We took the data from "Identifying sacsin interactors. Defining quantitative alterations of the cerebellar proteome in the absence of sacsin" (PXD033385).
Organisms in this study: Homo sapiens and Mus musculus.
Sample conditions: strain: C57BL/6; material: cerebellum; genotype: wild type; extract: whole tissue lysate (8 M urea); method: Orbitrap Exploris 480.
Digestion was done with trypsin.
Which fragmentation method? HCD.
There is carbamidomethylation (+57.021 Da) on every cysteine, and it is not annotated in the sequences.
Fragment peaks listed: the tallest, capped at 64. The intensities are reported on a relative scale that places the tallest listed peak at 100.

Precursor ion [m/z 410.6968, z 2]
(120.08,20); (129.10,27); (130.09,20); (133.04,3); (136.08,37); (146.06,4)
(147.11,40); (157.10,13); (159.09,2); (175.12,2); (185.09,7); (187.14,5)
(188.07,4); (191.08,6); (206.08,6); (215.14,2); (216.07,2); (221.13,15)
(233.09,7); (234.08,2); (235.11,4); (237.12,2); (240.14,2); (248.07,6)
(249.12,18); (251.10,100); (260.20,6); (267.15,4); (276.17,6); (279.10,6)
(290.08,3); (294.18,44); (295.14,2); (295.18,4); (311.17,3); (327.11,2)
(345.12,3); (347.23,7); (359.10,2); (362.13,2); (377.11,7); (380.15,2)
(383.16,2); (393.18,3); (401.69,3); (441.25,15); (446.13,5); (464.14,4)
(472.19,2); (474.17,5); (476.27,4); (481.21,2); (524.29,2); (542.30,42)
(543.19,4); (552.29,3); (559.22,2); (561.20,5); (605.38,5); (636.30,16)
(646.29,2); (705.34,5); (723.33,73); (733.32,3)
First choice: PSCESLK
Est. probability: 99%
Other contenders: n/a
Modified residues: only the fixed ones
Formula: C33H57N9O13S
Theoretical neutral mass: 819.3797 Da
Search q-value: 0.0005
Cleavage: one end was not made by the enzyme
Peak labels: y1 +K 147.11 | y2 +L 260.20 | y3 +S 347.23 | y4 +E 476.27 | y5 +C 636.30 | y6 +S 723.33 | b2 +PS 185.09 | b3 +C 345.12 | b4 +E 474.17 | b5 +S 561.20 | y1-18 129.10 | y1-17 130.09 | b3-18 327.11 | b5-18 543.19 | a2 157.10 | p-18^2+ 401.69 | internal SCE-18 359.10 | internal SCE 377.11 | internal SCES 464.14 | Imm-C(cam) 133.04